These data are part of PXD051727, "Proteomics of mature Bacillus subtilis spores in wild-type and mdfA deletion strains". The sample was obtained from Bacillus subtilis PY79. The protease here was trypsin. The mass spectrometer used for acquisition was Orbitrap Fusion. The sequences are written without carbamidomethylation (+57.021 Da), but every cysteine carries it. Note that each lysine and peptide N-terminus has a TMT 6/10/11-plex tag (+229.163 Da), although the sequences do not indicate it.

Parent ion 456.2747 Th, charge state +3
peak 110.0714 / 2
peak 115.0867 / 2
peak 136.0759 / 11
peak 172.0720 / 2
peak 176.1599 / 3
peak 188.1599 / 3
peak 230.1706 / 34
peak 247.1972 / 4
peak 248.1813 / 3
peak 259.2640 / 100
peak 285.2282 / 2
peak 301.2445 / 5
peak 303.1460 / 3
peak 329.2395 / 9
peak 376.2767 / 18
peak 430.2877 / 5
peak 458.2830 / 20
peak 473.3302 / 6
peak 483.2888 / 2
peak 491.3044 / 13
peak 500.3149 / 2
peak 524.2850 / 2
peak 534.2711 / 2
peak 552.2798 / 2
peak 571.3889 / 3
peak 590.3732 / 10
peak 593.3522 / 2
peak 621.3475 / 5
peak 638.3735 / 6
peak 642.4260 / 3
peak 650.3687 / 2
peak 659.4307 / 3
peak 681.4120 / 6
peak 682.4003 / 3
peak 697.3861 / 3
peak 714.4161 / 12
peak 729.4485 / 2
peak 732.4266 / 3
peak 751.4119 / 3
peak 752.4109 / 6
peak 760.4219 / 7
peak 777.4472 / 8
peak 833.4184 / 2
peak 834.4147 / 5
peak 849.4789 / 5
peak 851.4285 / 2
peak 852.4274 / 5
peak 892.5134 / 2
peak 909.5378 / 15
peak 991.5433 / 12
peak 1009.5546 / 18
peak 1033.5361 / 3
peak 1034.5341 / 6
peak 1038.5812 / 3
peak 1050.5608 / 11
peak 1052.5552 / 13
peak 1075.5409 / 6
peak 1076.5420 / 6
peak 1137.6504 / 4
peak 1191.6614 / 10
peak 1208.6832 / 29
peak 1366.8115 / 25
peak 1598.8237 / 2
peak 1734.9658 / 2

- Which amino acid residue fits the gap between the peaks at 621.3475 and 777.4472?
  That is a gap of 156.0997, so it matches arginine (R) (residue mass 156.1011).

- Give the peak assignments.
  * 376.2767 = y(1)
* 491.3044 = y(2)
* 590.3732 = y(3)
* 909.5378 = y(5)
* 1038.5812 = y(6)
* 329.2395 = b(1)
* 458.2830 = b(2)
* 621.3475 = b(3)
* 777.4472 = b(4)
* 991.5433 = b(6)
* 729.4485 = y(4)-NH3
* 892.5134 = y(5)-NH3
* 760.4219 = b(4)-NH3
* 301.2445 = a(1)
* 430.2877 = a(2)
* 593.3522 = a(3)
* 1366.8115 = parent
* 534.2711 = YRVD internal
* 136.0759 = imm. Y
* 230.1706 = whole tag

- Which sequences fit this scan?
  VEYRVDK - 99%